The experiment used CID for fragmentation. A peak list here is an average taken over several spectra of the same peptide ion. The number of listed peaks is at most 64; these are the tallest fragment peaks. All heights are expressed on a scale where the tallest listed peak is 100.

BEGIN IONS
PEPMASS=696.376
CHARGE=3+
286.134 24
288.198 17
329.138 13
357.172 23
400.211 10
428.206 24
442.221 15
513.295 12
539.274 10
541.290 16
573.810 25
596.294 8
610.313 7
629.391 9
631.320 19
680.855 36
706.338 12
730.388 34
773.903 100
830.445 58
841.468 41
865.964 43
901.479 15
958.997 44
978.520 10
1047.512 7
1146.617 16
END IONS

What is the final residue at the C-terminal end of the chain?
Residue: arginine (R).

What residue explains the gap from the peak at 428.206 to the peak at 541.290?
The spacing of 113.084 matches leucine or isoleucine (L/I), whose residue mass is 113.084.

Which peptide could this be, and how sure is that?
AVDAALSVVDPAHPDLLDLR, probability 0.99

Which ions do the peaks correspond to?
mz,ion
773.903,y14(2+)
830.445,y15(2+)
958.997,y18(2+)
865.964,y16(2+)
841.468,y7
680.855,y12(2+)
730.388,y13(2+)
573.810,y10(2+)
428.206,b5
286.134,b3
357.172,b4
631.320,y11(2+)
288.198,y2
1146.617,y10
541.290,b6
901.479,y17(2+)
513.295,a6
400.211,a5
978.520,y8
629.391,y5
610.313,b7-H2O

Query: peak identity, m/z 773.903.
Ion: y14(2+). m/z: 773.903. Corresponds to the last 14 residues (SVVDPAHPDLLDLR), charge 2+.

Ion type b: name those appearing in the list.
b3, b4, b5 and b6.